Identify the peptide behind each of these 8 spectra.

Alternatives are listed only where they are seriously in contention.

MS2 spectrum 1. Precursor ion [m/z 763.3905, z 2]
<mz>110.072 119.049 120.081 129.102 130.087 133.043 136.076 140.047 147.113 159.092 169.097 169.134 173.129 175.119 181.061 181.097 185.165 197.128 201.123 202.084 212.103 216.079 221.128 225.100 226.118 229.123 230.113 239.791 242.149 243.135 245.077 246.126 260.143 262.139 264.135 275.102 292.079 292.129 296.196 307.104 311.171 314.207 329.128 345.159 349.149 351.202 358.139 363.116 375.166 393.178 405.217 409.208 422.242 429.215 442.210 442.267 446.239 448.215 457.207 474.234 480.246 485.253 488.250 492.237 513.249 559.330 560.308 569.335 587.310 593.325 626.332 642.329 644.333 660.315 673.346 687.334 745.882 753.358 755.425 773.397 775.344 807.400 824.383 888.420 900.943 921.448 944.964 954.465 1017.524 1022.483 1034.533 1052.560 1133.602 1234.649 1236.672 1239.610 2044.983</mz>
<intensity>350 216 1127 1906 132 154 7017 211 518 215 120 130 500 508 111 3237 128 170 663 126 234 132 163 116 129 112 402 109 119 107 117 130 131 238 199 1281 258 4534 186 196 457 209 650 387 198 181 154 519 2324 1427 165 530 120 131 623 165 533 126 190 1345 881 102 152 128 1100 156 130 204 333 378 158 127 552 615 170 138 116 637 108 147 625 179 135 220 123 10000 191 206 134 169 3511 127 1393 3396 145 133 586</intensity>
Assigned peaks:
| m/z | ion |
|---|---|
| 147.113 | y1 |
| 262.139 | y2 |
| 409.208 | y3 |
| 480.246 | y4 |
| 593.325 | y5 |
| 753.358 | y6 |
| 921.448 | y8 |
| 1034.533 | y9 |
| 1133.602 | y10 |
| 1234.649 | y11 |
| 292.129 | b2 |
| 393.178 | b3 |
| 129.102 | y1-H2O |
| 130.087 | y1-NH3 |
| 673.346 | y12-NH3^2 |
| 275.102 | b2-NH3 |
| 375.166 | b3-H2O |
| 474.234 | b4-H2O |
| 264.135 | a2 |
| 169.097 | internal PA |
| 173.129 | internal TV-CO |
| 201.123 | internal TV |
| 212.103 | internal QT-H2O |
| 230.113 | internal QT |
| 296.196 | internal TVL-H2O |
| 314.207 | internal TVL |
| 329.128 | internal PAC(cam) |
| 345.159 | internal AC(cam)L |
| 442.210 | internal LPAC(cam) |
| 442.267 | internal QTVL |
| 513.249 | internal PAC(cam)LA |
| 660.315 | internal PAC(cam)LAF |
| 120.081 | imm(F) |
| 133.043 | imm(C(cam)) |
| 136.076 | imm(Y) |
Candidate: YQTVLPAC(cam)LAFDK (secure)
Mods: carbamidomethylation on C8 | Explained intensity: 76% | Bonds covered: 10 of 12 | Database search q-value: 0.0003 | Protein's organism: Nematostella vectensis | Neutral mass: 1524.766 Da

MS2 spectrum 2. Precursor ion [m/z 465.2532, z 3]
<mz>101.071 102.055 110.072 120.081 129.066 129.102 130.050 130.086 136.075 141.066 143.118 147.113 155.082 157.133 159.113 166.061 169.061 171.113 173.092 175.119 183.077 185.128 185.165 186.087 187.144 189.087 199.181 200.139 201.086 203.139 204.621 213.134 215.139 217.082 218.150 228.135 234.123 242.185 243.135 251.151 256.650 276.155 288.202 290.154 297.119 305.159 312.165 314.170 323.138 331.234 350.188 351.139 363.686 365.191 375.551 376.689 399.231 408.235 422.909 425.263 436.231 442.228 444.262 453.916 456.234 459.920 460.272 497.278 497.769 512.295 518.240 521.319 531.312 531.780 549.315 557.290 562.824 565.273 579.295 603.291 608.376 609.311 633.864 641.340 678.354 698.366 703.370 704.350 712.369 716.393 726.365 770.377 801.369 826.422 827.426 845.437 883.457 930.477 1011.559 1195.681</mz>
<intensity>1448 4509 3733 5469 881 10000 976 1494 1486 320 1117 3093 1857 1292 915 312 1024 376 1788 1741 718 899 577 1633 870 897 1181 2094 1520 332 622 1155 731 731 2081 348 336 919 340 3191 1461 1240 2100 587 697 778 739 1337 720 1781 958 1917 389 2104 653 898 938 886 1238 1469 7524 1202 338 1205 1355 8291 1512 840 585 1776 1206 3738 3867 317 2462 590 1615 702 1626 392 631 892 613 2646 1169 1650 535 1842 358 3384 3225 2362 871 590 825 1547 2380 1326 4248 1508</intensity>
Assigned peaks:
| m/z | ion |
|---|---|
| 147.113 | y1 |
| 218.150 | y2 |
| 331.234 | y3 |
| 460.272 | y4 |
| 531.312 | y5 |
| 716.393 | y7 |
| 845.437 | y8 |
| 251.151 | b2 |
| 365.191 | b3 |
| 436.231 | b4 |
| 549.315 | b5 |
| 678.354 | b6 |
| 129.102 | y1-H2O |
| 130.086 | y1-NH3 |
| 200.139 | y2-H2O |
| 350.188 | y7-NH3^2 |
| 827.426 | y8-H2O |
| 408.235 | a4 |
| 521.319 | a5 |
| 314.170 | internal AIE |
| 442.228 | internal QAEL |
| 101.071 | imm(Q) |
| 102.055 | imm(E) |
| 110.072 | imm(H) |
Candidate: LHNAIEGQAELAK (secure)
Mods: none | Explained intensity: 41% | Bonds covered: 10 of 12 | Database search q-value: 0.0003 | Protein's organism: Nematostella vectensis | Neutral mass: 1392.738 Da

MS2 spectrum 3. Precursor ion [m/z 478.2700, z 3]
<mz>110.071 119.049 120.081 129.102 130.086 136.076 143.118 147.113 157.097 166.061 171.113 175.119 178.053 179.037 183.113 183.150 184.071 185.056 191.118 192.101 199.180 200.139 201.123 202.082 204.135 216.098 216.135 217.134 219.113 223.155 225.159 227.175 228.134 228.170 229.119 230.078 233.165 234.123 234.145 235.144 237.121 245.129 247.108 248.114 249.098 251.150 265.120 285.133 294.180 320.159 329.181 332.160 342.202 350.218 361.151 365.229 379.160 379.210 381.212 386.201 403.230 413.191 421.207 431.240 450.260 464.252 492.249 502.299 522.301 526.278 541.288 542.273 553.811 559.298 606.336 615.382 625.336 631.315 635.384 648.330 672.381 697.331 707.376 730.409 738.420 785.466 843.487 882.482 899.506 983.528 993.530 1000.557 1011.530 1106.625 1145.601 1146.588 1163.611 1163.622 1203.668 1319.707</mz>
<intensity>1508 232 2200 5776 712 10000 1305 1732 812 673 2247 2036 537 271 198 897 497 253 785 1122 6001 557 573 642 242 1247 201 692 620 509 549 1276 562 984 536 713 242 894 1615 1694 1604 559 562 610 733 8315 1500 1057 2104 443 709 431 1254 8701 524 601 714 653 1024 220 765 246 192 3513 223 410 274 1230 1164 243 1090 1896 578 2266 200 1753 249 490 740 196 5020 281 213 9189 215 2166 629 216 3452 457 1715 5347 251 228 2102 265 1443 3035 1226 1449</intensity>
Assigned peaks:
| m/z | ion |
|---|---|
| 147.113 | y1 |
| 294.180 | y2 |
| 431.240 | y3 |
| 559.298 | y4 |
| 672.381 | y5 |
| 785.466 | y6 |
| 899.506 | y7 |
| 450.260 | y7^2 |
| 1000.557 | y8 |
| 1163.622 | y9 |
| 1319.707 | y11 |
| 171.113 | b2 |
| 648.330 | b6 |
| 129.102 | y1-H2O |
| 130.086 | y1-NH3 |
| 541.288 | y4-H2O |
| 542.273 | y4-NH3 |
| 882.482 | y7-NH3 |
| 983.528 | y8-NH3 |
| 1145.601 | y9-H2O |
| 1146.588 | y9-NH3 |
| 143.118 | a2 |
| 320.159 | internal GVY |
| 329.181 | internal TNL |
| 361.151 | internal YTN-H2O |
| 379.160 | internal YTN |
| 379.210 | internal LQH |
| 413.191 | internal QHF |
| 421.207 | internal GVYT |
| 526.278 | internal LQHF |
| 110.071 | imm(H) |
| 120.081 | imm(F) |
| 136.076 | imm(Y) |
Candidate: LGVYTNLLQHFK (secure)
Mods: none | Explained intensity: 45% | Bonds covered: 11 of 11 | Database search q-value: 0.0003 | Protein's organism: Nematostella vectensis | Neutral mass: 1431.788 Da

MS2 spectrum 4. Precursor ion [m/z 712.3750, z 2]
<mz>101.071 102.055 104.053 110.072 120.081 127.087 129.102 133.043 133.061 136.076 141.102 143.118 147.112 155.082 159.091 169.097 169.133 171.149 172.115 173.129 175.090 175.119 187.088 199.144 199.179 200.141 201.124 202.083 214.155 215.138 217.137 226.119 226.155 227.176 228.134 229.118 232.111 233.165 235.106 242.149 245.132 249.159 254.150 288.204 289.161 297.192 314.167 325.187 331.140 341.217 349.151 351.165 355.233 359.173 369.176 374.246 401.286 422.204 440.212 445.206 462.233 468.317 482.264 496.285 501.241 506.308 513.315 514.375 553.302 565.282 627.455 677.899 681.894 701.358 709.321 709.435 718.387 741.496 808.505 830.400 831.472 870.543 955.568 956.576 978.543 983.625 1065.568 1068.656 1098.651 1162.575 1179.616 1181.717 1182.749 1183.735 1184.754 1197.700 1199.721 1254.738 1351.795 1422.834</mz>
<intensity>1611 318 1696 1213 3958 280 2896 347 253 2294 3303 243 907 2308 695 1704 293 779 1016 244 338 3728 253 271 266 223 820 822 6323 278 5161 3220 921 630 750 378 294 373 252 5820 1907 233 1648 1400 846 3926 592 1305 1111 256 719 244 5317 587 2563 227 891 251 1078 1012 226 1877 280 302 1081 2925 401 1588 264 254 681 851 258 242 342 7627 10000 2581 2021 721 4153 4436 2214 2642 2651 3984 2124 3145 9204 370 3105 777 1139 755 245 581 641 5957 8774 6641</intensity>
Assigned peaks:
| m/z | ion |
|---|---|
| 175.119 | y1 |
| 288.204 | y2 |
| 506.308 | y4 |
| 718.387 | y6 |
| 831.472 | y7 |
| 978.543 | y8 |
| 1065.568 | y9 |
| 1179.616 | y10 |
| 245.132 | b2 |
| 359.173 | b3 |
| 701.358 | y6-NH3 |
| 217.137 | a2 |
| 331.140 | internal NSF-H2O |
| 349.151 | internal NSF |
| 462.233 | internal LNSF |
| 104.053 | imm(M) |
| 120.081 | imm(F) |
Candidate: MLNSFLPDAFLR (secure)
Mods: none | Explained intensity: 25% | Bonds covered: 8 of 11 | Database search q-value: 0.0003 | Protein's organism: Nematostella vectensis | Neutral mass: 1422.735 Da

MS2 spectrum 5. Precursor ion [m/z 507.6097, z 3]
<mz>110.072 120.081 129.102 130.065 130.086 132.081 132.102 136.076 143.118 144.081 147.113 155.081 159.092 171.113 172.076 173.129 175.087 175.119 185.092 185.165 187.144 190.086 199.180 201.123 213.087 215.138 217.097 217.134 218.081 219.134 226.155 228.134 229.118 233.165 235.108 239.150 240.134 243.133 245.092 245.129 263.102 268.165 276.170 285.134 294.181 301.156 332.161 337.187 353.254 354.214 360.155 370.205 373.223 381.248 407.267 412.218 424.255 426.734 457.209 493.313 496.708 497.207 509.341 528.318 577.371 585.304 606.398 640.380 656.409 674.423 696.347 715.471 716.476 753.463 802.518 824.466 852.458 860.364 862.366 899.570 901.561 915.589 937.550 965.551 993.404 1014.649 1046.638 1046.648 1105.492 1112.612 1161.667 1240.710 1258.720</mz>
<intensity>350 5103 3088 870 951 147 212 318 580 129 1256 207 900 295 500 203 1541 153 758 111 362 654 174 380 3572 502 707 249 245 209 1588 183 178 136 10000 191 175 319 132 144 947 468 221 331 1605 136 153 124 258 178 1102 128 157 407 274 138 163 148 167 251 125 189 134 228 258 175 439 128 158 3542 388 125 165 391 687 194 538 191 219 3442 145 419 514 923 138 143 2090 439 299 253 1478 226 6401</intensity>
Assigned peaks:
| m/z | ion |
|---|---|
| 147.113 | y1 |
| 294.181 | y2 |
| 407.267 | y3 |
| 577.371 | y5 |
| 674.423 | y6 |
| 802.518 | y7 |
| 899.570 | y8 |
| 1046.638 | y9 |
| 1161.667 | y10 |
| 1258.720 | y11 |
| 263.102 | b2 |
| 360.155 | b3 |
| 129.102 | y1-H2O |
| 130.086 | y1-NH3 |
| 276.170 | y2-H2O |
| 1240.710 | y11-H2O |
| 245.092 | b2-H2O |
| 235.108 | a2 |
| 332.161 | a3 |
| 143.118 | internal GI-CO |
| 155.081 | internal PG |
| 171.113 | internal GI |
| 185.092 | internal PD-CO |
| 213.087 | internal PD |
| 217.134 | internal FP-CO |
| 226.155 | internal PK |
| 245.129 | internal FP |
| 268.165 | internal PGI |
| 373.223 | internal FPK |
| 381.248 | internal PGII |
| 457.209 | internal PDFP |
| 493.313 | internal PKPGI |
| 528.318 | internal PGIIF |
| 585.304 | internal PDFPK |
| 606.398 | internal PKPGII |
| 120.081 | imm(F) |
Candidate: DFPDFPKPGIIFK (secure)
Mods: none | Explained intensity: 75% | Bonds covered: 10 of 12 | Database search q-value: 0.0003 | Protein's organism: Nematostella vectensis | Neutral mass: 1519.807 Da

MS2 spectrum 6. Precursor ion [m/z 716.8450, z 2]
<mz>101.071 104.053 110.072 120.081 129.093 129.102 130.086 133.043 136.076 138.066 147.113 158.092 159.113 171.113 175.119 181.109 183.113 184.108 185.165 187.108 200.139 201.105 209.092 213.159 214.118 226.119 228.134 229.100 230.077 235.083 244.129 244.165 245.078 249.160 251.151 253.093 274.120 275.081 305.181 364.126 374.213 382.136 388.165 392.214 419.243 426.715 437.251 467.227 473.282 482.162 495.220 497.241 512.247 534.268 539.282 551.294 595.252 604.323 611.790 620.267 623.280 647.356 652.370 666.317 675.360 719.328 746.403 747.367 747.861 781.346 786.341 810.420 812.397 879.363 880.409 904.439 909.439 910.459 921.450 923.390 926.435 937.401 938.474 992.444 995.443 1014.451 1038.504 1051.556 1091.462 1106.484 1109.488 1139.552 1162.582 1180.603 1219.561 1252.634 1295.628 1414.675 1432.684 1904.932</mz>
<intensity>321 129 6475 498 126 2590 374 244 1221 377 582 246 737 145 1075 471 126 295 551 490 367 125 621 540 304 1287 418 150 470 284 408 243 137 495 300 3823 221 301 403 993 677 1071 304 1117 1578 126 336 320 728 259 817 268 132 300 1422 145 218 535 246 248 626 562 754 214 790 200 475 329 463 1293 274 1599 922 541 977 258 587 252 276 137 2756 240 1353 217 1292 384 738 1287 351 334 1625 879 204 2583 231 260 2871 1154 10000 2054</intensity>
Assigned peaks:
| m/z | ion |
|---|---|
| 175.119 | y1 |
| 419.243 | y3 |
| 534.268 | y4 |
| 647.356 | y5 |
| 810.420 | y6 |
| 938.474 | y7 |
| 1051.556 | y8 |
| 1180.603 | y9 |
| 1295.628 | y10 |
| 253.093 | b2 |
| 382.136 | b3 |
| 495.220 | b4 |
| 623.280 | b5 |
| 786.341 | b6 |
| 1014.451 | b8 |
| 158.092 | y1-NH3 |
| 921.450 | y7-NH3 |
| 1162.582 | y9-H2O |
| 235.083 | b2-H2O |
| 364.126 | b3-H2O |
| 467.227 | a4 |
| 1432.684 | prec |
| 101.071 | imm(Q) |
| 104.053 | imm(M) |
| 110.072 | imm(H) |
| 136.076 | imm(Y) |
Candidate: HDELQYLDMIR (secure)
Mods: none | Explained intensity: 50% | Bonds covered: 9 of 10 | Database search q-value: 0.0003 | Protein's organism: Nematostella vectensis | Neutral mass: 1431.675 Da

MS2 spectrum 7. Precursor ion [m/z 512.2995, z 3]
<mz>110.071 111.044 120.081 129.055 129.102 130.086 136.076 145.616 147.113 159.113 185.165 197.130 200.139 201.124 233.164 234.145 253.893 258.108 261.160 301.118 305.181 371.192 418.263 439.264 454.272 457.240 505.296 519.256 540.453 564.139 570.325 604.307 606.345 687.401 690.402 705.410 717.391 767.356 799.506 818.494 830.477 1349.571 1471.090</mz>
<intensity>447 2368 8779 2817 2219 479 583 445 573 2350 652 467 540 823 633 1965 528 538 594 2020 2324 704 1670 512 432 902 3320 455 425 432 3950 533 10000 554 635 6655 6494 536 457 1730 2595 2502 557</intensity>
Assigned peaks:
| m/z | ion |
|---|---|
| 147.113 | y1 |
| 234.145 | y2 |
| 305.181 | y3 |
| 418.263 | y4 |
| 505.296 | y5 |
| 606.345 | y6 |
| 705.410 | y7 |
| 818.494 | y8 |
| 200.139 | b2 |
| 457.240 | b5 |
| 570.325 | b6 |
| 717.391 | b7 |
| 830.477 | b8 |
| 129.102 | y1-H2O |
| 130.086 | y1-NH3 |
| 201.124 | y4-NH3^2 |
| 687.401 | y7-H2O |
| 233.164 | internal IF-CO |
| 258.108 | internal DAA |
| 261.160 | internal IF |
| 371.192 | internal DAAI |
| 120.081 | imm(F) |
Candidate: AKDAAIFLVTSLASK (secure)
Mods: none | Explained intensity: 74% | Bonds covered: 11 of 14 | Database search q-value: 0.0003 | Protein's organism: Nematostella vectensis | Neutral mass: 1533.877 Da

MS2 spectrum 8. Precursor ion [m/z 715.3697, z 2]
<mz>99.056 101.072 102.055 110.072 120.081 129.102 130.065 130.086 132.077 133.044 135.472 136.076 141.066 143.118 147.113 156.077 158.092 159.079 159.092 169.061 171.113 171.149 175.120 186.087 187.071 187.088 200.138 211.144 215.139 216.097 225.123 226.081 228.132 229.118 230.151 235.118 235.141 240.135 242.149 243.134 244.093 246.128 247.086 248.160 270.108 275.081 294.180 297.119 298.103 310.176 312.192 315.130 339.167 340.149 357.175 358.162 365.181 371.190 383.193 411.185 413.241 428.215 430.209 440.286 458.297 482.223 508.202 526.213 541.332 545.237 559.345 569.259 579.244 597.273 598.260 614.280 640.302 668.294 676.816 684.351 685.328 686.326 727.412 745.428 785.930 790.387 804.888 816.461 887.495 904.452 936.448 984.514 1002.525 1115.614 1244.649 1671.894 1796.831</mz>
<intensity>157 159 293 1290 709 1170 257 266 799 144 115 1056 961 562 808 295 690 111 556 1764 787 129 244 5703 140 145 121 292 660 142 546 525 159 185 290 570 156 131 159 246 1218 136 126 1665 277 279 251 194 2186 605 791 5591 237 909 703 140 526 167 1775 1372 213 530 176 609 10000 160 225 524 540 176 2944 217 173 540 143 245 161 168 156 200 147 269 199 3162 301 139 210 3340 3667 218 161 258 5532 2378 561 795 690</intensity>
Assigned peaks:
| m/z | ion |
|---|---|
| 147.113 | y1 |
| 248.160 | y2 |
| 458.297 | y4 |
| 559.345 | y5 |
| 745.428 | y6 |
| 816.461 | y7 |
| 887.495 | y8 |
| 1002.525 | y9 |
| 1115.614 | y10 |
| 1244.649 | y11 |
| 186.087 | b2 |
| 315.130 | b3 |
| 428.215 | b4 |
| 614.280 | b6 |
| 129.102 | y1-H2O |
| 130.086 | y1-NH3 |
| 230.151 | y2-H2O |
| 440.286 | y4-H2O |
| 541.332 | y5-H2O |
| 727.412 | y6-H2O |
| 984.514 | y9-H2O |
| 169.061 | b2-NH3 |
| 297.119 | b3-H2O |
| 298.103 | b3-NH3 |
| 411.185 | b4-NH3 |
| 526.213 | b5-NH3 |
| 668.294 | b7-NH3 |
| 158.092 | a2 |
| 187.071 | internal DA |
| 211.144 | internal PL |
| 215.139 | internal LT |
| 216.097 | internal NE-CO |
| 225.123 | internal EL-H2O |
| 226.081 | internal NE-H2O |
| 229.118 | internal LD |
| 243.134 | internal EL |
| 244.093 | internal NE |
| 294.180 | internal TPL-H2O |
| 312.192 | internal TPL |
| 339.167 | internal NEL-H2O |
| 340.149 | internal ELD-H2O |
| 357.175 | internal NEL |
| 358.162 | internal ELD |
| 371.190 | internal LDAA |
| 413.241 | internal TPLT |
| 430.209 | internal AAWT |
| 102.055 | imm(E) |
| 159.092 | imm(W) |
Candidate: ANELDAAWTPLTK (secure)
Mods: none | Explained intensity: 78% | Bonds covered: 10 of 12 | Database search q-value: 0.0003 | Protein's organism: Nematostella vectensis | Neutral mass: 1428.725 Da

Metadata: The sample material stems from Nematostella vectensis. Protease for the digest: trypsin. Instrument = Q Exactive. The peak lists were processed by MaxQuant, which moves fragments of known charge to their 1+ m/z.